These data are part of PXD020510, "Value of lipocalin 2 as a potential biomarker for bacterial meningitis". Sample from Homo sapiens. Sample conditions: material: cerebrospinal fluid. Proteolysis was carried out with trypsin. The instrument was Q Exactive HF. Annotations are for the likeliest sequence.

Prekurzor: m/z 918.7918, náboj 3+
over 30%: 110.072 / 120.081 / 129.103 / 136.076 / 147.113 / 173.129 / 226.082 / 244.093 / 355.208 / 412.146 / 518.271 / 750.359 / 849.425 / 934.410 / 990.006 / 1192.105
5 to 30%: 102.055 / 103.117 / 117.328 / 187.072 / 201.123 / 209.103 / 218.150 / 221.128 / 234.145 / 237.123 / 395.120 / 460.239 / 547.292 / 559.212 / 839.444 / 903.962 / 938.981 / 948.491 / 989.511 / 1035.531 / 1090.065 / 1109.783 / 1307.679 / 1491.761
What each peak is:
mz,ion
147.113,y1+
218.150,y2+
355.208,y3+
518.271,y4+
750.359,y6+
849.425,y7+
948.491,y8+
1035.531,y9+
1491.761,y14+
938.981,y18++
989.511,y19++
244.093,b2+
129.103,y1-H2O+
201.123,y2-NH3+
226.082,b2-H2O+
412.146,b4-H2O+
559.212,b5-H2O+
102.055,a1+
187.072,int(EG)
209.103,int(HA)
110.072,imm H
120.081,imm F
136.076,imm Y
Putative peptide: ENEGFTVTAEGKGQGTLSVVTMYHAK
Estimated confidence: 0.90
Chemical formula: C119H188N32O41S
Mass error: +7.4 ppm
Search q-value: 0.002
From protein: Complement C3 (C3, P01024)
Organism: Homo sapiens